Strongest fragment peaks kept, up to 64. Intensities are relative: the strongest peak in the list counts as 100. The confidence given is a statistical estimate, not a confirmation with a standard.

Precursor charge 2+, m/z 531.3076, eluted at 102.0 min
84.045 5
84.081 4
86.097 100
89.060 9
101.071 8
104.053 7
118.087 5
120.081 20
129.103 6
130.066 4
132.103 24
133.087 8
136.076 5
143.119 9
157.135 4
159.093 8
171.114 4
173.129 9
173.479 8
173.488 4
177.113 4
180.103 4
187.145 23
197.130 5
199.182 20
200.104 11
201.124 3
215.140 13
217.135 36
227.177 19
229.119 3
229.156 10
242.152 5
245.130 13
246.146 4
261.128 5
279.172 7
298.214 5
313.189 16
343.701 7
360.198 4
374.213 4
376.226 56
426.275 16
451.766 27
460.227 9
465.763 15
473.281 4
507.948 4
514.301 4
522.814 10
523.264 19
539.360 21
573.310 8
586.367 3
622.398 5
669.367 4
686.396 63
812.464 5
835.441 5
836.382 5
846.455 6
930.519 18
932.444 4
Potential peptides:
#1 ILAQIM(+15.99)PFL [99%]
PTMs: oxidation on M6
Molecular formula: C51H84N10O12S
Calculated mass: 1060.5991 Da
Intensity explained: 66%
Cleavages seen: 7 of 8
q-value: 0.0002
Source protein: Transducin-like enhancer protein 3 (TLE3, Q04726)
Protein positions: 88-96
Taxon: Homo sapiens
Precursor neutral mass: 1060.601 Da
Order not shown by the fragments: none
Peak labels: 132.103 y1, 279.172 y2, 376.226 y3, 523.264 y4, 835.441 y7, 227.177 b2, 298.214 b3, 426.275 b4, 539.360 b5, 686.396 b6, 930.519 b8, 622.398 b6-CH4SO, 669.367 b6-NH3, 199.182 a2, 200.104 AQ internal, 217.135 PF-CO internal, 242.152 QI internal, 245.130 PF internal, 261.128 IM(+15.99) internal, 313.189 LAQ internal, 460.227 AQIM(+15.99) internal, 84.045 Q-NH3 immonium, 86.097 L/I immonium, 101.071 Q immonium, 104.053 M immonium, 120.081 F immonium

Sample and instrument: Taxonomy: Homo sapiens. Conditions of this sample: run type: fraction series; strain: SK-N-MC expressing HLA-A*02:01; material: cells; health: Ewing sarcoma; treatment: interferon gamma; dose: 100 IU/mL; time: 24 h; extract: HLA class I peptides (bb7.2 immunoprecipitation); fraction: 1. No digest: the peptides were measured without adding a protease. Acquisition details: instrument Orbitrap Fusion, fragmentation HCD.